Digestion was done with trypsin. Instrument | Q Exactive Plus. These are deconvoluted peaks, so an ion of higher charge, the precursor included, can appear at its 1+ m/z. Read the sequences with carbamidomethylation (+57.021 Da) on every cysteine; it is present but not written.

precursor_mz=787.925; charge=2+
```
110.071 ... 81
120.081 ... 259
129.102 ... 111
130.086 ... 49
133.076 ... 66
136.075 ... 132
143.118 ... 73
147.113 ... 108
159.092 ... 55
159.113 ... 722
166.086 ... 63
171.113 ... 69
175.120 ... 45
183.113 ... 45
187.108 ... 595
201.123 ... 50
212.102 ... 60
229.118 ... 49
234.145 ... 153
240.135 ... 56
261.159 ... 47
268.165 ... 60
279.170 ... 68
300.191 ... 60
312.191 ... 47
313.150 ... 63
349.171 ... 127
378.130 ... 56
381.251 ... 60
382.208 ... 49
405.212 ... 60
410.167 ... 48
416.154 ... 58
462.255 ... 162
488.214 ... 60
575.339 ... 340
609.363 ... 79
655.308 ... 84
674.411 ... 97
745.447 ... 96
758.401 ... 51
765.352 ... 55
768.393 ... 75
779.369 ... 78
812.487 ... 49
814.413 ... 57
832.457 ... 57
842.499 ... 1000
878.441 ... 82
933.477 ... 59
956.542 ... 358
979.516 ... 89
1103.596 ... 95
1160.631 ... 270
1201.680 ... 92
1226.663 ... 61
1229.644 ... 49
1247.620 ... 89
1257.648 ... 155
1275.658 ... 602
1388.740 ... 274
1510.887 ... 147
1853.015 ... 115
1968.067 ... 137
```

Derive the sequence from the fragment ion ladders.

Given a precursor m/z of 787.925 and a charge of 2+, the neutral mass equals 1573.835 Da.

y-ion ladder, read starting at the C-terminus, from H2O plus a proton (19.018):
y1 147.113: +128.095 = K
y2 234.145: +87.032 = S
y3 349.171: +115.026 = D
y4 462.255: +113.084 = L/I
y5 575.339: +113.084 = L/I
y6 674.411: +99.072 = V
y7 745.447: +71.036 = A
y8 842.499: +97.052 = P
y9 956.542: +114.043 = N
y11 1160.631: +204.089 = a gap that could be F + G
y12 1275.658: +115.027 = a gap consistent with D
y13 1388.740: +113.082 = L/I
Last y -> MH+ (whole peptide): 186.10 = a gap that could be S + V

Start at 1.007 (a proton) and follow the b series from the N-terminus:
b2 187.108: +186.101 = a gap that could be S + V
b3 300.191: +113.083 = L/I

Result: (186.101 Da)L(115.027 Da)(204.089 Da)NPAVLLDSK, incomplete where a mass is shown. I and L are not distinguished.

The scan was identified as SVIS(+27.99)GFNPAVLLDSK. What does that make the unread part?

Gap 186.101 -> SV (186.100)
Gap 115.027 -> S(+27.99) (115.027)
Gap 204.089 -> GF (204.090)
Peptide mass: 1573.835 Da (calculated).

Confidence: fairly high, 90%
Assigned peaks: immonium F = 120.08; y1-H2O = 129.10; y1-NH3 = 130.09; internal AV-CO = 143.12; y1 = 147.11; a2 = 159.11; internal AV = 171.11; b2 = 187.11; internal IS(+27.99)-CO = 201.12; internal NP = 212.10; internal IS(+27.99) = 229.12; y2 = 234.15; internal PAV = 268.17; b3 = 300.19; y3 = 349.17; internal PAVL = 381.25; internal NPAV = 382.21; y4 = 462.26; y5 = 575.34; internal PAVLLD = 609.36; y6 = 674.41; y7 = 745.45; y8 = 842.50; y9 = 956.54; y11 = 1160.63; y12-H2O = 1257.65; y12 = 1275.66; y13 = 1388.74